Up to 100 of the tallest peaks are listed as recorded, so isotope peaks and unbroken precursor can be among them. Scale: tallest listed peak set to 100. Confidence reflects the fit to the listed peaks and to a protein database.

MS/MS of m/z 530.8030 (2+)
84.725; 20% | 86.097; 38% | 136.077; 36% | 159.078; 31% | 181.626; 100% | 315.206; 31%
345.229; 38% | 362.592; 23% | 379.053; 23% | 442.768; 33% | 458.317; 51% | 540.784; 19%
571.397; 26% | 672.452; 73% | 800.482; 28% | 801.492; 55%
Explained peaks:
| m/z | ion |
|---|---|
| 672.452 | y6 |
| 801.492 | y7 |
| 458.317 | y4 |
| 86.097 | immonium L/I |
| 345.229 | y3 |
| 442.768 | y8-H2O 2+ |
| 159.078 | b2 |
| 571.397 | y5 |
Peptide: TGTETLLGIR
How sure: very strong, 99%
Modifications: none | Error: -0.9 ppm | Share of listed intensity explained: 55% | Residues the ladder does not order: T1-G2, G8-R10

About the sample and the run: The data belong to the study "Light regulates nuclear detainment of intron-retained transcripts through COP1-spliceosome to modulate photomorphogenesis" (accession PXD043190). Organism(s): Arabidopsis thaliana. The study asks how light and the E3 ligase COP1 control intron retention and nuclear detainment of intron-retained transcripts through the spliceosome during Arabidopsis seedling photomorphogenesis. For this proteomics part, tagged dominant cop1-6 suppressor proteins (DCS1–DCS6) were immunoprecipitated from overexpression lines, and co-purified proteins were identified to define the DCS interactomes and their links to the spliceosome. Experimental condition: genotype: DCS1 overexpression (YFP tag); treatment: immunoprecipitation bait DCS1 (YFP tag). Digest: trypsin. Mass spectrometer Orbitrap Fusion, fragmentation HCD.